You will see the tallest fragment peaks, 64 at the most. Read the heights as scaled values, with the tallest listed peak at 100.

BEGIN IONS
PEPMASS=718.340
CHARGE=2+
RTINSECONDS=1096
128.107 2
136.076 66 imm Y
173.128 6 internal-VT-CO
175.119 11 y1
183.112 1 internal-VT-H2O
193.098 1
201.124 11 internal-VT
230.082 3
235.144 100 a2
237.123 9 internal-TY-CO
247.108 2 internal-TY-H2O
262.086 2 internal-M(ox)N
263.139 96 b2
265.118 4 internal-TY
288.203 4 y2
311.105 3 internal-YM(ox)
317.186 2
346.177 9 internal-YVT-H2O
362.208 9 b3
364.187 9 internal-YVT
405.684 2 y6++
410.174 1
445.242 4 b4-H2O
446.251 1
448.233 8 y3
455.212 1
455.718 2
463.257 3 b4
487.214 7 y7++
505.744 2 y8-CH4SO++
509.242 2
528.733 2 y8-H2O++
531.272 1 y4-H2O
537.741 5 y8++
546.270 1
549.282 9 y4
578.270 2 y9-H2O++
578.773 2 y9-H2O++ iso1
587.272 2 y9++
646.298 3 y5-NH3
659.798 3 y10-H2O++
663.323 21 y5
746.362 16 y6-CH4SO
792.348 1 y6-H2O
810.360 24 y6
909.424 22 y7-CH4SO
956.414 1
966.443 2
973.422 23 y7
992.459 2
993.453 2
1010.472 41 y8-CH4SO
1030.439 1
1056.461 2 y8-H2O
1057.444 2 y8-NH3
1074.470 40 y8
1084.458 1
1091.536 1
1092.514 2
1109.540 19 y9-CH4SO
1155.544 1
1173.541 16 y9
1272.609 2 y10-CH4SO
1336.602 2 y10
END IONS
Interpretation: VYVTYM(ox)NTC(cam)IR - 99%
Mods: oxidation on M6 and carbamidomethylation on C9; Molecular formula: C62H98N16O19S2; Theoretical neutral mass: 1434.6636 Da; Explained intensity: 95%; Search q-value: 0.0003; Neutral mass: 1434.665 Da; Residues whose order the peaks leave open: none

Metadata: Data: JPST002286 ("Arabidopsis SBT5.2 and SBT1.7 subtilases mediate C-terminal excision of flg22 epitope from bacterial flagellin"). Sample conditions: organism: Arabidopsis thaliana; strain: Columbia; material: native 2D gel piece of submerged culture medium; genotype: wild type; medium: B5 liquid medium with 1% sucrose; extract: in-gel Lys-C/trypsin digest. Digested with trypsin. The instrument in this experiment was Q Exactive; ions were fragmented by HCD.